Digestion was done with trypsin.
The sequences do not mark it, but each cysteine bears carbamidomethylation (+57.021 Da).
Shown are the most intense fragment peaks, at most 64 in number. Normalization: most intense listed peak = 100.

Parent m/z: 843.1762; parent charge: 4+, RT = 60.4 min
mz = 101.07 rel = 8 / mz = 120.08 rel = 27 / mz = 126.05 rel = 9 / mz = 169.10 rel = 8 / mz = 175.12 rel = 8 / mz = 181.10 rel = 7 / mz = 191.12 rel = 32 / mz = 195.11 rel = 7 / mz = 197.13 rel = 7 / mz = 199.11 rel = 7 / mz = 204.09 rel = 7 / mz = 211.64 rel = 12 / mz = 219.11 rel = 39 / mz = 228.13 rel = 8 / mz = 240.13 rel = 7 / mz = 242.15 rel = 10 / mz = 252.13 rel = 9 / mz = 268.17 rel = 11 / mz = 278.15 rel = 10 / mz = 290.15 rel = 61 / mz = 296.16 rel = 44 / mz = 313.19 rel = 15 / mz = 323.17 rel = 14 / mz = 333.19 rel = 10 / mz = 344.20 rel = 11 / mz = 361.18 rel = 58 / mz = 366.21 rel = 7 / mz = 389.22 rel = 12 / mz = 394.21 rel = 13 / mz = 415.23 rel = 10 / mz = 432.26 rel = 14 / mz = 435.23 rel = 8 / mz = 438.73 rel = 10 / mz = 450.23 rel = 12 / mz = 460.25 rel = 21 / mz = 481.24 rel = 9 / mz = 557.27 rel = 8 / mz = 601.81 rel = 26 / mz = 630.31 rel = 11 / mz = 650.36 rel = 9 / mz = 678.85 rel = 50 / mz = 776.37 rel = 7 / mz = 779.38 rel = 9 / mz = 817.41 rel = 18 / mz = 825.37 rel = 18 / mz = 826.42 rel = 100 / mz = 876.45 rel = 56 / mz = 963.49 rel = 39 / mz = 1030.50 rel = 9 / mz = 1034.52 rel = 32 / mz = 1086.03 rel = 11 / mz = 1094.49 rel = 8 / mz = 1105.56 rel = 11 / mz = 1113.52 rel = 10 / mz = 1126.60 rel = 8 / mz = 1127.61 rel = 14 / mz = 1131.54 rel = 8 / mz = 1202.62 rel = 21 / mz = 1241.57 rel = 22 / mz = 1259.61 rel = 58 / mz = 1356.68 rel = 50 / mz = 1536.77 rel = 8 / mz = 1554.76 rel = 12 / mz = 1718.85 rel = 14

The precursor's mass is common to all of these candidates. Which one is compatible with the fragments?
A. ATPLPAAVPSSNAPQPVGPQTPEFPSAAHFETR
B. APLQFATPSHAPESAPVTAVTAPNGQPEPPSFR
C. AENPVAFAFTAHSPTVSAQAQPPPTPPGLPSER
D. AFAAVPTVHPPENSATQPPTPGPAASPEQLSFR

Answer: D
Matches among the b and y ions: 1 for A, 3 for B, 3 for C and 17 for D.

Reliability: 99%
Interpreted peaks:
ion	m/z
Q immonium	101.07
F immonium	120.08
internal PA	169.10
y1	175.12
internal PT-H2O	181.10
a2	191.12
internal PP	195.11
internal VP	197.13
internal PT	199.11
b2	219.11
internal PAA	240.13
internal QL	242.15
internal PGP	252.13
internal AVP	268.17
internal PPT-H2O	278.15
b3	290.15
internal PPT	296.16
internal QPP	323.17
a4	333.19
b4	361.18
internal FAAV	389.22
internal PGPAA	394.21
a5	432.26
internal PTVH	435.23
y7++	438.73
internal PPTPG	450.23
b5	460.25
internal PGPAAS	481.24
y11++	601.81
y5	650.36
y13++	678.85
y16-H2O++	817.41
y16++	826.42
y7	876.45
y8	963.49
y9	1034.52
y10	1105.56
y11	1202.62
y13	1356.68
y15-H2O	1536.77
b17	1718.85